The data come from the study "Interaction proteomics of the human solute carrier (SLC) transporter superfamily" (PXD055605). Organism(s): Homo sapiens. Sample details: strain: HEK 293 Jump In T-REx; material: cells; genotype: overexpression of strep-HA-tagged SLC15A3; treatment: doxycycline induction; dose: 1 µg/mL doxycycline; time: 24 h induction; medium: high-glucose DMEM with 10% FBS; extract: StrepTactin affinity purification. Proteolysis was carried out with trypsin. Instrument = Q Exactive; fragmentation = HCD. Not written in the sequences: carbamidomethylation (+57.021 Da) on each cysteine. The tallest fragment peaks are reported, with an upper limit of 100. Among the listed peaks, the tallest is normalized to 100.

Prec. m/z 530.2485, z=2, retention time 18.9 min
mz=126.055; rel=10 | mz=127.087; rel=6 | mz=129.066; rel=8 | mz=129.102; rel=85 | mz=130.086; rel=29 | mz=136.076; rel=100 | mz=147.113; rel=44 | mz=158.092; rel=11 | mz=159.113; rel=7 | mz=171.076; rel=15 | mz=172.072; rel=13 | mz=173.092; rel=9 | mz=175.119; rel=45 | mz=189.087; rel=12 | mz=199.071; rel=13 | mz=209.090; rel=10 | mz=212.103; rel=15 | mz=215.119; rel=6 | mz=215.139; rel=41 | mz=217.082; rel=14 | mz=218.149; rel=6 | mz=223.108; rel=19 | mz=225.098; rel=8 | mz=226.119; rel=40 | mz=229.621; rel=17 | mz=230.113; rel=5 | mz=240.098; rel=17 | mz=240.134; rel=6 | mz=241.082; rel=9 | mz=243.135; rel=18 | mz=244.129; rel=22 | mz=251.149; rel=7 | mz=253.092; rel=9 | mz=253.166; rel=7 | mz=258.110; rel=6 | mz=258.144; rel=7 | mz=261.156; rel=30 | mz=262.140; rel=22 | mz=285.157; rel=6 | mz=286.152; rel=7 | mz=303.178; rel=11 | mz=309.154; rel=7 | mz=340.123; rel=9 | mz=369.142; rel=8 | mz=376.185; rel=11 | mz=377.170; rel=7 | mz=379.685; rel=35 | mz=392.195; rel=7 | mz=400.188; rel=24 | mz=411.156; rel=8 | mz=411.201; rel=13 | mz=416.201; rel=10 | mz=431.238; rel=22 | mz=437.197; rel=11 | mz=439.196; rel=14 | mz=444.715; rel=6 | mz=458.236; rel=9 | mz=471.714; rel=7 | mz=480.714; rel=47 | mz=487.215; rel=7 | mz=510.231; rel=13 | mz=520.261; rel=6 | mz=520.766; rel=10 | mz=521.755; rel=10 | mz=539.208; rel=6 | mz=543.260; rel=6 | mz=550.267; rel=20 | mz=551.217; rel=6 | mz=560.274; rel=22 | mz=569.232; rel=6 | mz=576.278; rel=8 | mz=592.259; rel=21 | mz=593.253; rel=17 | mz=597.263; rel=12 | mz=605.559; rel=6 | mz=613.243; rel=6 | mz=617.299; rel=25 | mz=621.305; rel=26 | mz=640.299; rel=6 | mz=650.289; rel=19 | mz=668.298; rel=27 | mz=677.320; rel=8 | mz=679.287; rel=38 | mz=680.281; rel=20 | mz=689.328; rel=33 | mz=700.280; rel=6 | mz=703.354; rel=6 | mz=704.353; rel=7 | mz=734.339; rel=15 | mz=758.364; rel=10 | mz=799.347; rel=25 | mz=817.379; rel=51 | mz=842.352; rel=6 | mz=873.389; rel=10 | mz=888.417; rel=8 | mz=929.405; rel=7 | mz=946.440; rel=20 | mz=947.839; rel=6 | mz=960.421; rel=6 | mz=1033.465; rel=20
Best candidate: VSDHASAMNK [very high]
Modifications: none
Matched intensity: 34%
Backbone bonds with an ion: 9 of 9
Source protein: Neutral amino acid transporter 9 (SLC38A9, Q8NBW4)
Observed mass: 1058.482 Da
Residues the ladder does not order: none
Identified fragments: 129.102 [y1-18], 130.086 [y1-17], 147.113 [y1], 159.113 [a2], 212.103 [internal ASA-18], 230.113 [internal ASA], 244.129 [y2-17], 261.156 [y2], 340.123 [internal SDH], 379.685 [y7(2+)], 392.195 [y3], 411.201 [a4], 437.197 [y8(2+)], 439.196 [b4], 471.714 [y9-18(2+)], 480.714 [y9(2+)], 510.231 [b5], 550.267 [y5], 597.263 [b6], 621.305 [y6], 650.289 [b7-18], 668.298 [b7], 758.364 [y7], 799.347 [b8], 873.389 [y8], 960.421 [y9]
Apparently also in the isolation window: ESYSSENDK [z=2] - 217.082 [b2], 262.140 [y2], 376.185 [y3], 592.259 [y5], 679.287 [y6], 842.352 [y7]